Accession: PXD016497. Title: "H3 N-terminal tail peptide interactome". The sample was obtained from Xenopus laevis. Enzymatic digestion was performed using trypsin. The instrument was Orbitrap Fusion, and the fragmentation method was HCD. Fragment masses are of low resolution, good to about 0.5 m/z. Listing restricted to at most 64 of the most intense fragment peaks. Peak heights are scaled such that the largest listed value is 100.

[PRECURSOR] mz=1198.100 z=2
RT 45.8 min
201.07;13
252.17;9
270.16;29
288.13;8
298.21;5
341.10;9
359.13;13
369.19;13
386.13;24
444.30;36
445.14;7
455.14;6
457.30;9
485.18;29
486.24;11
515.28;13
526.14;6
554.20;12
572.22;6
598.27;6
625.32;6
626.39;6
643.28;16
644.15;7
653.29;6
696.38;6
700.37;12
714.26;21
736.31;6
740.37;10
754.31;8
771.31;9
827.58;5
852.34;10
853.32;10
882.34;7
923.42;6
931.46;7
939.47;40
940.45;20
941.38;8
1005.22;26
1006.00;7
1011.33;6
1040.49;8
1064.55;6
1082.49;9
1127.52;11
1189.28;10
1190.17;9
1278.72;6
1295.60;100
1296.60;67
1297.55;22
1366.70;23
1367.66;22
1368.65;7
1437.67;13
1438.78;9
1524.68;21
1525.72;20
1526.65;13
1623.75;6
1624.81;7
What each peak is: y(4) = 444.30, y(5) +A = 515.28, y(7) +GA = 643.28, y(8) +G = 700.37, y(9) +A = 771.31, y(11) +PA = 939.47, y(12) +T = 1040.49, y(13) +S = 1127.52, y(15) +PA = 1295.60, y(16) +A = 1366.70, y(17) +A = 1437.67, y(18) +S = 1524.68, y(19) +V = 1623.75, y(24)++ = 1005.22, b(2) +LS = 201.07, b(3) +S = 288.13, b(19) = 1624.81, y(7)-H2O = 625.32, y(15)-NH3 = 1278.72, b(3)-H2O = 270.16, b(4)-H2O = 369.19, b(12)-H2O = 1011.33, b(13)-H2O = 1082.49, a(4) = 359.13, b(9)-H2O or y(9)-NH3 = 754.31, prec-H2O++ = 1189.28, y(4) isotope = 445.14, y(15) isotope = 1296.60, y(16) isotope = 1367.66, y(17) isotope = 1438.78, y(18) isotope = 1525.72
Hits:
#1 LSSVPCGGAVSAAPASTPAAGGAAPAEK, probability 99%
Monoisotopic mass: 2394.1849 Da
Intensity explained: 64%
Measured neutral mass: 2394.185 Da